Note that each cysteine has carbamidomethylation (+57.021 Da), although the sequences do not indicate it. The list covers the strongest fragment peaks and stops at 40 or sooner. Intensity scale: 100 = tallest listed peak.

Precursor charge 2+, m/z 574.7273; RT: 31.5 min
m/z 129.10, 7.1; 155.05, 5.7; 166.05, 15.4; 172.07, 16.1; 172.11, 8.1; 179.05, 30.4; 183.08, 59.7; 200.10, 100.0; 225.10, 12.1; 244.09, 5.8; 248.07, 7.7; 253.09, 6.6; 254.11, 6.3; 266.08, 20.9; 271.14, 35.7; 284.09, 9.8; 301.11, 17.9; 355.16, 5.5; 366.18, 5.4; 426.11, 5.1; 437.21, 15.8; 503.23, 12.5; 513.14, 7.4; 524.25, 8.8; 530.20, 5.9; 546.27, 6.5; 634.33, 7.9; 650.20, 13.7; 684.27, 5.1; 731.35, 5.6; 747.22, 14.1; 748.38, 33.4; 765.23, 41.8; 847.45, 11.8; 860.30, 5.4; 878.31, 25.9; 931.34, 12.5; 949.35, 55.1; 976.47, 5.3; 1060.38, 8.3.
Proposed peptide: AQALDHSCSC
Probability correct: 99%
Mods: only the fixed ones | Calculated monoisotopic mass: 1147.4386 Da | Precursor error: +1.2 ppm | Intensity explained: 74% | Backbone bonds with an ion: 8 of 9 | Protein match: Mucin-2 (MUC2, Q02817)
Assignments:
200.10  b2
183.08  b2-NH3
949.35  y8
765.23  y6
271.14  b3
179.05  y1
878.31  y7
266.08  y2
437.21  int(ALDH)
747.22  y6-H2O
650.20  y5
931.34  y8-H2O
225.10  int(HS)
1060.38  y9-NH3
172.11  a2
248.07  y2-H2O
513.14  y4
253.09  int(DH)
254.11  b3-NH3
530.20  y9-H2O(2+)
366.18  int(LDH)
860.30  y7-H2O
426.11  y3

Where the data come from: In terms of species, the sample is from Homo sapiens. Experimental condition: material: colorectal tissue, microdissected cells (FFPE); clinical group: adenoma. Method used for fragmentation: HCD.